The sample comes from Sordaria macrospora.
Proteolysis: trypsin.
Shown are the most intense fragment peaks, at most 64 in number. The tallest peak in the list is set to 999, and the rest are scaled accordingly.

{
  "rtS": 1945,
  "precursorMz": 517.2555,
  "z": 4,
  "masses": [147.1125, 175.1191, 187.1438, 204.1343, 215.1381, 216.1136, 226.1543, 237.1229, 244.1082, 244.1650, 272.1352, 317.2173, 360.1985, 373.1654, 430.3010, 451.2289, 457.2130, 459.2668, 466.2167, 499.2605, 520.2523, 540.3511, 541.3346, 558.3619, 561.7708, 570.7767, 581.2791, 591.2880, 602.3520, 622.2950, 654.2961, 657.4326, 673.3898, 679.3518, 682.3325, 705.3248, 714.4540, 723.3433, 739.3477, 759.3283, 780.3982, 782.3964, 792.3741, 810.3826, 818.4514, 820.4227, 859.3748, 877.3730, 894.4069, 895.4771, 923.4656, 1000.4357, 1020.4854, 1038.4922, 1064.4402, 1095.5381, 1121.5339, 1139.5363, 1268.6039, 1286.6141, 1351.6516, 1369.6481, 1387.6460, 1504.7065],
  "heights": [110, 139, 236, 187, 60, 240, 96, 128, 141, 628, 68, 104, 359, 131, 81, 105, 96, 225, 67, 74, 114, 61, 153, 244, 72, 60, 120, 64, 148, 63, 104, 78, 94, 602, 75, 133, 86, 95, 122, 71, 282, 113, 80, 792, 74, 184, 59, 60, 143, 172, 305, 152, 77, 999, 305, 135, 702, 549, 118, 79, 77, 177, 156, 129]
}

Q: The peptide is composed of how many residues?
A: The peptide is 19 residues long.

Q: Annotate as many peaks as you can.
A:
ion	m/z
b10	1038.49
b8	810.38
b11-H2O	1121.53
y6	679.35
b11	1139.54
y3	360.20
b9	923.47
y7	780.40
y4	459.27
b13-H2O	1369.65
a9	895.48
b13	1387.65
y1	175.12
b7	739.35
b5	581.28
b12-H2O	1268.60
b8-H2O	792.37
b12	1286.61
b10-H2O	1020.49
b6	682.33
y5-NH3	499.26
y2-NH3	272.14

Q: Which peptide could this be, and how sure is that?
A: TGRHETGAIDTFTYGVANR (99%)

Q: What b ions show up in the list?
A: b5, b6, b7, b8, b9, b10, b11, b12 and b13.